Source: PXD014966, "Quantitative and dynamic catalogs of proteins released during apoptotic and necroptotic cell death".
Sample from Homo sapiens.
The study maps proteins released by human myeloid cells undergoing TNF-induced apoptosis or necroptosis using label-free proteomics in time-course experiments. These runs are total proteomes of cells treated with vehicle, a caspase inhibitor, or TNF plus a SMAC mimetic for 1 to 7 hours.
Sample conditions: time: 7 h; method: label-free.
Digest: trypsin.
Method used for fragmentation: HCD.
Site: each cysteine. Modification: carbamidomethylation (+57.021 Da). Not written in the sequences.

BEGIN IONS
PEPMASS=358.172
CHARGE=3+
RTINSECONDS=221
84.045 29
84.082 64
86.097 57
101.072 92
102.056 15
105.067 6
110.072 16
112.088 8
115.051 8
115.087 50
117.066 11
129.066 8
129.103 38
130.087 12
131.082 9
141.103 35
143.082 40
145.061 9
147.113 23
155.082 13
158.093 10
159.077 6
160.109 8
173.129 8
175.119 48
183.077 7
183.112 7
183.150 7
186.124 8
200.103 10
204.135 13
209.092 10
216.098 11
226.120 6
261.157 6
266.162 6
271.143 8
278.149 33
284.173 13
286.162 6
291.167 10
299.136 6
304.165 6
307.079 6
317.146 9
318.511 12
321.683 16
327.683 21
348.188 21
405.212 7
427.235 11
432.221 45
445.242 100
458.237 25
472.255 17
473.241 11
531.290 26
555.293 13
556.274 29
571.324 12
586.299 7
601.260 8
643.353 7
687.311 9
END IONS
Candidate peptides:
1. ASQVSNSDHK, probability 90%
Modifications: none
Formula: C42H69N15O18
Monoisotopic mass: 1071.4945 Da
Bonds covered: 6 of 9
Protein match: N-terminal kinase-like protein (SCYL1, Q96KG9)
Protein positions: 675-684
Order not fixed by the main ion series: A1-S2, Q3-V4, N6-S7
What each peak is: 147.113 is y1 +K, 284.173 is y2 +H, 200.103 is y3++ +D, 687.311 is y6 +SNS, 159.077 is b2 +AS, 473.241 is b5 +QVS, 129.103 is y1-H2O, 130.087 is y1-NH3, 266.162 is y2-H2O, 131.082 is a2, 84.045 is Q-NH3 immonium, 84.082 is K-NH3 immonium, 101.072 is Q immonium, 110.072 is H immonium
Another precursor seems to contribute: AAQPGSGK, charge 2, m/z 358.19; its peaks: 143.082 is b2, 204.135 is y2, 271.143 is b3, 291.167 is y3, 348.188 is y4, 445.242 is y5